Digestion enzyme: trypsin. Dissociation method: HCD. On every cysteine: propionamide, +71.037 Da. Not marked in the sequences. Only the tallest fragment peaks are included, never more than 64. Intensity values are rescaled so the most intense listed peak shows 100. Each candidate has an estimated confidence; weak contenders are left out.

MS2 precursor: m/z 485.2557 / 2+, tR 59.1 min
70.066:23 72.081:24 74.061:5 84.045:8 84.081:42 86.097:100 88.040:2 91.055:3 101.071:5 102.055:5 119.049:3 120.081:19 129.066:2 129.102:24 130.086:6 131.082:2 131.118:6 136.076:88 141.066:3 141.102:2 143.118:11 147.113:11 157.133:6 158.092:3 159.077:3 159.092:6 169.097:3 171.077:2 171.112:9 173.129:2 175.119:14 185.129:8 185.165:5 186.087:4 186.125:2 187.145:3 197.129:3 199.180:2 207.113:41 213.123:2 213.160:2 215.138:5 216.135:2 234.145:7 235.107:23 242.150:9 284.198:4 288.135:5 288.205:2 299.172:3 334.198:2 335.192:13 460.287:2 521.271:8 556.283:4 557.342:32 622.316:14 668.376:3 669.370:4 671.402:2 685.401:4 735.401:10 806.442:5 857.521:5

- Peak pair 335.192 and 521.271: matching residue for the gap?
  The separation is 186.079, consistent with tryptophan (W) at residue mass 186.079.

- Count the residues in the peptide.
  Peptide length = 8 residues.

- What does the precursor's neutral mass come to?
  By the relation M = (m/z − 1.00728) × 2, M is 968.497 Da.

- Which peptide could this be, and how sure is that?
  YAITWTSK
Certainty: 0.99

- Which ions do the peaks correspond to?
    147.113 y1 +K
  234.145 y2 +S
  335.192 y3 +T
  521.271 y4 +W
  622.316 y5 +T
  735.401 y6 +I
  806.442 y7 +A
  235.107 b2 +YA
  129.102 y1-H2O
  130.086 y1-NH3
  216.135 y2-H2O
  207.113 a2
  157.133 int AI-CO
  185.129 int AI
  187.145 int IT-CO
  197.129 int IT-H2O
  215.138 int IT
  288.135 int TW
  74.061 immonium T
  84.081 immonium K-NH3
  86.097 immonium L/I
  136.076 immonium Y
  159.092 immonium W
Looks chimeric with: GLLQPATLR [z=2] - b2 171.112, y1 175.119, b3 284.198, y2 288.205, y4 460.287, y5 557.342, y6 685.401